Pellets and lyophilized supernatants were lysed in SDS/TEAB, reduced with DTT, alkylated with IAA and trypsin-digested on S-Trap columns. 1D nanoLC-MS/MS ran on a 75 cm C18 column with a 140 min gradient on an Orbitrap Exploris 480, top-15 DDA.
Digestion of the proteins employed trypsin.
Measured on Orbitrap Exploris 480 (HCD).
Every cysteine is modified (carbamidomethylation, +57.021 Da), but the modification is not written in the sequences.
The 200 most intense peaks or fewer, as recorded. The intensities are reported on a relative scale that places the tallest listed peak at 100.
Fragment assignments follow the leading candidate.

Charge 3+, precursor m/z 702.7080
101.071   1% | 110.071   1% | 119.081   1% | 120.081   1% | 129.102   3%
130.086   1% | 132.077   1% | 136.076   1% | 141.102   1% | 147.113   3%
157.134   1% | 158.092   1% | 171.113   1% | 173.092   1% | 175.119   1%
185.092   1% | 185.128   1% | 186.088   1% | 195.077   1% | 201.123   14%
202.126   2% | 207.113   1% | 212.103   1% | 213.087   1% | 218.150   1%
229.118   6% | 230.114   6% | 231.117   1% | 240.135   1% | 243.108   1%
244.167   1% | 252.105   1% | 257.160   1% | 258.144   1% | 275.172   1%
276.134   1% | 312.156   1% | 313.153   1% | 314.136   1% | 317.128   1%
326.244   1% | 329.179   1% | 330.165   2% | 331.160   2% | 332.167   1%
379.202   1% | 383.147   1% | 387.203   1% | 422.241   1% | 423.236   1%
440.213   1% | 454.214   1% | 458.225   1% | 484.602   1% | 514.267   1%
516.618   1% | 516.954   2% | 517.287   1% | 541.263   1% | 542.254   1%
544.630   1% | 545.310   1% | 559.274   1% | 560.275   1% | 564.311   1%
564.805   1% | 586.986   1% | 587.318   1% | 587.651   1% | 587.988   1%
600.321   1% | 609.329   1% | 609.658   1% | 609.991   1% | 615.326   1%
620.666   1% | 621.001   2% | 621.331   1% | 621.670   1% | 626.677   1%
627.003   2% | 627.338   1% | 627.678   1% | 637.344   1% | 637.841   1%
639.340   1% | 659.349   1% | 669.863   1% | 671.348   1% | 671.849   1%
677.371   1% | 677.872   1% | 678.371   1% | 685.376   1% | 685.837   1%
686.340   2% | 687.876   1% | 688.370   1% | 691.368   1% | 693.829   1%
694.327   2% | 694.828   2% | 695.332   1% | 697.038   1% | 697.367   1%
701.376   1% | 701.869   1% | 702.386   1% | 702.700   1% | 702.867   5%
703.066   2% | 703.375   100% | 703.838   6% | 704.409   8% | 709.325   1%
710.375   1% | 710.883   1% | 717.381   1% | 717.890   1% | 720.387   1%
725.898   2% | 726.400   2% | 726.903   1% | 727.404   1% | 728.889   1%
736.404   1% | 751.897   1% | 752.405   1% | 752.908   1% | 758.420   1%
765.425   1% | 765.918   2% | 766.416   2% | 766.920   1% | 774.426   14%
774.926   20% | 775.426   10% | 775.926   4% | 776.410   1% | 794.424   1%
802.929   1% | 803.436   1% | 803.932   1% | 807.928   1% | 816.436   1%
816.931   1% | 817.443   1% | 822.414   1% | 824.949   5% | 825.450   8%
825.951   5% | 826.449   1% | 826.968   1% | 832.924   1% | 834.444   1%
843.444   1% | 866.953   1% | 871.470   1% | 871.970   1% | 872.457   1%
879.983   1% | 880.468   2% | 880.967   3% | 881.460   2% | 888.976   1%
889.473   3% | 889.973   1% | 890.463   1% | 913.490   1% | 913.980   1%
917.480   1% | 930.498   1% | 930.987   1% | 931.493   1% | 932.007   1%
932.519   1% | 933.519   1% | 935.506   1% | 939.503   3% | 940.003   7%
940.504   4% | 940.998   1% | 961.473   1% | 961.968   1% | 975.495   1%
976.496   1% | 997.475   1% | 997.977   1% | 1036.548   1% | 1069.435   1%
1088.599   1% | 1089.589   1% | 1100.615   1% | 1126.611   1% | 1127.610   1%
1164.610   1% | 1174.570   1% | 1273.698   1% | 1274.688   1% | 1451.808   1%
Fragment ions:
m/z 101.071: immonium Q
m/z 110.071: immonium H
m/z 120.081: immonium F
m/z 129.102: y1-H2O
m/z 130.086: y1-NH3
m/z 147.113: y1
m/z 201.123: a2
m/z 202.126: a2+i
m/z 229.118: b2
m/z 257.160: y2-H2O
m/z 258.144: y2-NH3
m/z 275.172: y2
m/z 312.156: b3-H2O
m/z 313.153: internal TQT-H2O
m/z 330.165: b3
m/z 331.160: internal TQT
m/z 332.167: internal TQT+i
m/z 422.241: y3
m/z 440.213: b4-H2O
m/z 458.225: b4
m/z 541.263: b5-H2O
m/z 559.274: b5
m/z 560.275: b5+i
m/z 677.371: y11²⁺
m/z 677.872: y11²⁺+i
m/z 678.371: y11²⁺+2i
m/z 697.038: precursor-NH3³⁺
m/z 697.367: precursor-NH3³⁺+i
m/z 717.381: y12-NH3²⁺
m/z 725.898: y12²⁺
m/z 726.400: y12²⁺+i
m/z 726.903: y12²⁺+2i
m/z 727.404: y12²⁺+3i
m/z 736.404: y6
m/z 765.425: y13-H2O²⁺
m/z 765.918: y13-NH3²⁺
m/z 766.416: y13-NH3²⁺+i
m/z 766.920: y13-NH3²⁺+2i
m/z 774.426: y13²⁺
m/z 774.926: y13²⁺+i
m/z 775.426: y13²⁺+2i
m/z 775.926: y13²⁺+3i
m/z 816.436: y14-NH3²⁺
m/z 816.931: y14-NH3²⁺+i
m/z 824.949: y14²⁺
m/z 825.450: y14²⁺+i
m/z 825.951: y14²⁺+2i
m/z 826.449: y14²⁺+3i
m/z 880.468: y15-NH3²⁺
m/z 880.967: y15-NH3²⁺+i
m/z 888.976: y15²⁺
m/z 930.498: y16-H2O²⁺
m/z 930.987: y16-NH3²⁺
m/z 931.493: y16-NH3²⁺+i
m/z 932.519: y8
m/z 933.519: y8+i
m/z 939.503: y16²⁺
m/z 940.003: y16²⁺+i
m/z 940.504: y16²⁺+2i
m/z 940.998: y16²⁺+3i
Candidate sequences:
1) DITQTPPHQRPVNTVFQK (prob. 99%)
Theoretical neutral mass: 2105.1018 Da
Matched intensity: 42%
Protein match: Spermidine/putrescine import ATP-binding protein PotA (potA, A0A412Y2C7)
Position in protein: 70-87
Protein's organism: Bacteroides intestinalis
Order not fixed by the main ion series: D1-I2, H8-R10, P11-V12, N13-V15